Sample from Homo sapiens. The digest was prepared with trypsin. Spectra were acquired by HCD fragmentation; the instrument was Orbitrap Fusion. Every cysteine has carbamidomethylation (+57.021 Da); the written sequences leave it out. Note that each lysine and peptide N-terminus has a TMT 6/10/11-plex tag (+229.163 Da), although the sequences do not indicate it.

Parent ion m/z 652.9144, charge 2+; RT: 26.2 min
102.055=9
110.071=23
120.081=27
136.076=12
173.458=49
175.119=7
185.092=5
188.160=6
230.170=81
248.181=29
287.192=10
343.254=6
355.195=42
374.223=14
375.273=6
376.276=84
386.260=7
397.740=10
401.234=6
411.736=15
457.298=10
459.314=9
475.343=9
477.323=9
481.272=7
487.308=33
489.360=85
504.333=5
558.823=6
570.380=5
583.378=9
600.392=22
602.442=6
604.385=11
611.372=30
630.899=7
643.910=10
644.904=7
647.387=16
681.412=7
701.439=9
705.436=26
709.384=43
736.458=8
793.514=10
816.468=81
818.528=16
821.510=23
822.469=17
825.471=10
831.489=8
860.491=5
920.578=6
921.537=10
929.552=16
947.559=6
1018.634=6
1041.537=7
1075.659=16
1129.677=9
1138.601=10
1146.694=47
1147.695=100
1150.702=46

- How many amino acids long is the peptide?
  Number of residues: 8.

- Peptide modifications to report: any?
  Modifications to report: none.

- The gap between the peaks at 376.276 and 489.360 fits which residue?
  A residue mass of 113.084, that of leucine or isoleucine (L/I), matches the observed gap of 113.084.

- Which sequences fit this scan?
  GSLLTDIK
How sure: 99%

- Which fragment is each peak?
  y1 376.276
y2 489.360
y3 604.385
y4 705.436
y7 1018.634
b1 287.192
b2 374.223
b3 487.308
b4 600.392
b5 701.439
b6 816.468
b7 929.552
y6-18^2 457.298
a3 459.314
parent-18^2 643.910
intact tag 230.170
Likely also present: NGPLPIPSEGSGFTK (3+, m/z 653.70): b2 401.234, y2 477.323, b4 611.372, y4 681.412, b6 821.510, y6 825.471, y8 1041.537, y9 1138.601